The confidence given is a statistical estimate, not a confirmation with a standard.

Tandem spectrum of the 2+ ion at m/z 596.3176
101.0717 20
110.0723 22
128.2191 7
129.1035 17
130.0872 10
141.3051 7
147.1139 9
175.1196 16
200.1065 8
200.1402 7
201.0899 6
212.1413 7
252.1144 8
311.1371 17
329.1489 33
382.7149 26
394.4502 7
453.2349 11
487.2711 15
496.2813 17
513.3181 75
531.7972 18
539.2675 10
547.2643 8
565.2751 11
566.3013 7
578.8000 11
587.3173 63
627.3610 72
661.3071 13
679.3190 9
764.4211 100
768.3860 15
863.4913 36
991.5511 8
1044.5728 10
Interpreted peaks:
- imm(Q), 101.0717
- imm(H), 110.0723
- y1, 175.1196
- int. AQ, 200.1065
- b2, 201.0899
- b3-H2O, 311.1371
- b3, 329.1489
- y7 2+, 382.7149
- y9 2+, 496.2813
- y5, 513.3181
- y10 2+, 531.7972
- b5-H2O, 547.2643
- b5, 565.2751
- parent-H2O 2+, 587.3173
- y6, 627.3610
- b6-H2O, 661.3071
- b6, 679.3190
- y7, 764.4211
- y8, 863.4913
- y9, 991.5511
Possible peptides:
#1 EAQVHNPGAIR (0.99)
Modified residues: none
Formula: C50H82N18O16
Error: +4.2 ppm
Explained intensity: 79%
Protein: Two-component system response regulator (C3Y92_03255, A0A4P6HGP7)

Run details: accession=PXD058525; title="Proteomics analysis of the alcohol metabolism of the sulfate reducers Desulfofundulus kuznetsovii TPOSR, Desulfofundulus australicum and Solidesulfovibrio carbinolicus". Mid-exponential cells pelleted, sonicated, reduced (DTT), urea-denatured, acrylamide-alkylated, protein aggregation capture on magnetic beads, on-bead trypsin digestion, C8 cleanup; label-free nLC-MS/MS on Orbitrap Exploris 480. Experimental condition: material: cells; genotype: wild type; treatment: electron donor: ethanol; dose: 20 mM; medium: sulfate basal medium with cobalt and vitamin B12; time: mid-exponential phase. Protein digestion was performed with trypsin. Mass spectrometer: Orbitrap Exploris 480. Fragmentation method: HCD.